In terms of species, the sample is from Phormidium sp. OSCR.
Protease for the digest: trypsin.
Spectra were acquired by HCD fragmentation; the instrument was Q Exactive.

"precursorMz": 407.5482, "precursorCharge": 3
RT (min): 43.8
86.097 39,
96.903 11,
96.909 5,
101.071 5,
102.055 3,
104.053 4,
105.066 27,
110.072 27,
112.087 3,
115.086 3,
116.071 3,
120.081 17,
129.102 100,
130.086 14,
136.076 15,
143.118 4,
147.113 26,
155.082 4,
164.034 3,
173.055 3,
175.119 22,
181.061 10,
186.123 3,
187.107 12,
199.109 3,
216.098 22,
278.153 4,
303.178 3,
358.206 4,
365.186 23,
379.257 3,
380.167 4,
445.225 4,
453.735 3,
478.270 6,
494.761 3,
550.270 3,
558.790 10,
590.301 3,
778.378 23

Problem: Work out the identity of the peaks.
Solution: 147.113 is y(1) +K; 278.153 is y(2) +M; 365.186 is y(3) +S; 478.270 is y(4) +I; 778.378 is y(7) +NGE; 453.735 is y(8)^2+ +K; 216.098 is b(2) +SQ; 129.102 is y(1)-H2O; 130.086 is y(1)-NH3; 445.225 is y(8)-NH3^2+; 494.761 is y(9)-NH3^2+; 558.790 is y(10)-NH3^2+; 86.097 is immonium L/I; 101.071 is immonium Q; 102.055 is immonium E; 104.053 is immonium M

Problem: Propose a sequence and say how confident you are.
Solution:
#1 SQVKNGEISMK (confidence 0.99)

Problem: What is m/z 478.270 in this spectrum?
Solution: You are looking at y(4) at m/z 478.270, which corresponds to the last 4 residues (ISMK), charge 1+.

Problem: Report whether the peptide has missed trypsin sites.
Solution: Cleavage did not occur after K4; the total is 1.